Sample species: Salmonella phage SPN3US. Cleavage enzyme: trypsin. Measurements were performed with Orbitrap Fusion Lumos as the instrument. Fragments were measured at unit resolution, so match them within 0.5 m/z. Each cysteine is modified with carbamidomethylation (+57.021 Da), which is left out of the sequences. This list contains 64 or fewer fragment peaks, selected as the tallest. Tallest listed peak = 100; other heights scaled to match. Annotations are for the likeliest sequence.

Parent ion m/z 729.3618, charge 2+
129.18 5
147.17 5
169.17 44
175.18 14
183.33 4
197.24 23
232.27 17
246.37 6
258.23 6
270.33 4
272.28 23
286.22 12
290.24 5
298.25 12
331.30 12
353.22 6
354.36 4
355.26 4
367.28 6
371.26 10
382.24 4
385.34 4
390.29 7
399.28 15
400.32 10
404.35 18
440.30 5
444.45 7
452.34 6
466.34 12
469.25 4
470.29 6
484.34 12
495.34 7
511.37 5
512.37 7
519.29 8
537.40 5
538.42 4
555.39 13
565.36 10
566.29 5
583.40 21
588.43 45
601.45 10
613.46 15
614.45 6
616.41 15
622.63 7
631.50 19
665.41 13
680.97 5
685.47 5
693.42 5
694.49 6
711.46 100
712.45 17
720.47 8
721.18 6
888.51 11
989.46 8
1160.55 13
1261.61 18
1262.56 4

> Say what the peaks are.
169.17: a2 | 175.18: y1 | 197.24: b2 | 270.33: a3 | 272.28: y2 | 298.25: b3 | 355.26: b4 | 382.24: y3-18 | 400.32: y3 | 452.34: b5-17 | 469.25: b5 | 495.34: y8^2+ | 613.46: y5 | 614.45: y5 M+1 | 631.50: y11^2+ | 680.97: y12^2+ | 711.46: y6-17 | 712.45: y6-17 M+1 | 720.47: precursor-18^2+ | 888.51: y7 | 989.46: y8 | 1160.55: y10 | 1261.61: y11 | 1262.56: y11 M+1

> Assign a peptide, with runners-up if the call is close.
1) PVTGNTCDNVKPR	99%

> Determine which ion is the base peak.
You are looking at y6-17 at m/z 711.46, which corresponds to the last 6 residues (DNVKPR), charge 1+ after loss of ammonia.

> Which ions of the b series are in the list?
b2, b3, b4 and b5.

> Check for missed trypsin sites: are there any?
Missed cleavages: none.